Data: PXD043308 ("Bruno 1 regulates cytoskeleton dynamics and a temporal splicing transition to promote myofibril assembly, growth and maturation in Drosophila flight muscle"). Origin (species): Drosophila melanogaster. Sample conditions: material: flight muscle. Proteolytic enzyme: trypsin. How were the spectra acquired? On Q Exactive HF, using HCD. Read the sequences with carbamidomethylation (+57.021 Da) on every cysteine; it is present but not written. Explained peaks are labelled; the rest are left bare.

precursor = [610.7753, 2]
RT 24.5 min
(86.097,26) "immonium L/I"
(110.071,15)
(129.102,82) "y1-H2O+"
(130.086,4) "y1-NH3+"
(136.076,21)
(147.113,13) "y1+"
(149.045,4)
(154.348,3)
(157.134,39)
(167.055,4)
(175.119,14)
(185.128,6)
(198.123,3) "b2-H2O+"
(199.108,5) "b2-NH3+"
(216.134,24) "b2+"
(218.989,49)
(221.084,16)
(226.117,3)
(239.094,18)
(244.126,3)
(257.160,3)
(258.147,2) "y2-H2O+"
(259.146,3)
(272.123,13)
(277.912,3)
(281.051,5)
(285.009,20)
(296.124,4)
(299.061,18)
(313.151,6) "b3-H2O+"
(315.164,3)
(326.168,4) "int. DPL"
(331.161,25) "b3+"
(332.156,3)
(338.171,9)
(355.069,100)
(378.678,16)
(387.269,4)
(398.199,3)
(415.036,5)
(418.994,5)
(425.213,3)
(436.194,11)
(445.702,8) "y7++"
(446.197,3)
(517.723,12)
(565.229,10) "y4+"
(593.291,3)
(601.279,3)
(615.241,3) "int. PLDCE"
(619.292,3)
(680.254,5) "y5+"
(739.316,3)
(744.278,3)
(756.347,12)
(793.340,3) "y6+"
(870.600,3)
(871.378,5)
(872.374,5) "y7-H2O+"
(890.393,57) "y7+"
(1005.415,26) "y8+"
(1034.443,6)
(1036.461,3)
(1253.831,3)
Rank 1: SKDPLDCEEK
ID confidence: near certain, 99%
Mods: only the fixed ones; Elemental formula: C49H81N13O21S; Monoisotopic mass: 1219.5391 Da; Explained intensity: 39%; Cleavages seen: 6 of 9